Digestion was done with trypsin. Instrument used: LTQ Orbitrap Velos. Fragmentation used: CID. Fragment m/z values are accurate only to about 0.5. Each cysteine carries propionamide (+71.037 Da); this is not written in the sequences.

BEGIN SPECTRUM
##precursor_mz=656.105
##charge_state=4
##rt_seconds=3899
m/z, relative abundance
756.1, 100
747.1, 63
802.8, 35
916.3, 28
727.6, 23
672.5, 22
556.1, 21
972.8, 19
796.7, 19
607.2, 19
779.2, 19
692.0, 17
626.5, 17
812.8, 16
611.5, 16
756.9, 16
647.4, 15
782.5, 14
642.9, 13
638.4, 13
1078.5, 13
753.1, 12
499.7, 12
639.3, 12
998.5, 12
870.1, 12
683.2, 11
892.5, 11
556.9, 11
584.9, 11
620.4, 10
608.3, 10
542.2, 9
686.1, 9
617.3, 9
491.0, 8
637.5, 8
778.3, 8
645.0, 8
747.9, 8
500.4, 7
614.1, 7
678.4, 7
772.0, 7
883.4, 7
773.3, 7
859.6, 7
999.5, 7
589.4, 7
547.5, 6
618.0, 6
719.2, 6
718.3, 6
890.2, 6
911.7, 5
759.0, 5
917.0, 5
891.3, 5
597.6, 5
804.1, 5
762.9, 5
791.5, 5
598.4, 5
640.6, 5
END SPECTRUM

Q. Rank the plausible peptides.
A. {"DTAGKPIVTDLGAMPHLLIAGTTGSGK": "99%"}

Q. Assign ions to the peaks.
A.
499.7,b10^2
542.2,y17^3 or a6
584.9,b12^2
607.2,y7
608.3,y7 M+1
620.4,b13^2
626.5,y13^2
678.4,y8
686.1,b14^2
692.0,y14^2
727.6,y15^2
747.1,y16-H2O^2
756.1,y16^2
782.5,b8
791.5,y9
802.8,b16^2
812.8,y17^2
859.6,b17^2
870.1,y18^2
883.4,b9
916.3,b18^2
972.8,b19^2
998.5,b10

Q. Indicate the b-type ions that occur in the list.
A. b8, b9, b10, b12, b13, b14, b16, b17, b18 and b19.